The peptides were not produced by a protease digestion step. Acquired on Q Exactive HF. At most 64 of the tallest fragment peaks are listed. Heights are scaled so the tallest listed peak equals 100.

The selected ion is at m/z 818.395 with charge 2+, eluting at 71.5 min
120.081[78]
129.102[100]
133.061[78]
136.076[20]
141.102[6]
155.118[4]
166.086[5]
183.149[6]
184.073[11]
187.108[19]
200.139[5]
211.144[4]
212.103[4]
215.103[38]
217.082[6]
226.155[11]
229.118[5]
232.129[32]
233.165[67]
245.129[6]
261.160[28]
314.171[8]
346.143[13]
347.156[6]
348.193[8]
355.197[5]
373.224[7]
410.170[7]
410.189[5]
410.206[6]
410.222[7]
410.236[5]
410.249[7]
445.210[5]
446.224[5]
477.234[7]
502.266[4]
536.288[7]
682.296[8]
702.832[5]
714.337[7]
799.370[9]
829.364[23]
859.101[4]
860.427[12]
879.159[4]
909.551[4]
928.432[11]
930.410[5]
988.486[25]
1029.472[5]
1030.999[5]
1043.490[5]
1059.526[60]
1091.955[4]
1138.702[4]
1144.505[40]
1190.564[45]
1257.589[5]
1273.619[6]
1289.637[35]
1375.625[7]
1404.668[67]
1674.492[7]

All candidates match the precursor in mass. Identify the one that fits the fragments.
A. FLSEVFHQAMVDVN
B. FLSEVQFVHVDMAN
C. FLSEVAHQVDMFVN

A - FLSEVFHQAMVDVN. Per candidate, the matched b and y ions number 15 for A, 5 for B and 9 for C.

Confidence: 0.99
Ion assignments: 120.081 imm F | 133.061 y1 | 215.103 y2-17 | 217.082 int SE | 229.118 int EV | 232.129 y2 | 233.165 a2 | 261.160 b2 | 314.171 int VDV | 346.143 int MVD | 347.156 y3 | 348.193 b3 | 445.210 int MVDV | 446.224 y4 | 477.234 b4 | 702.832 b12(2+) | 860.427 b7 | 988.486 b8 | 1059.526 b9 | 1190.564 b10 | 1289.637 b11 | 1375.625 y12 | 1404.668 b12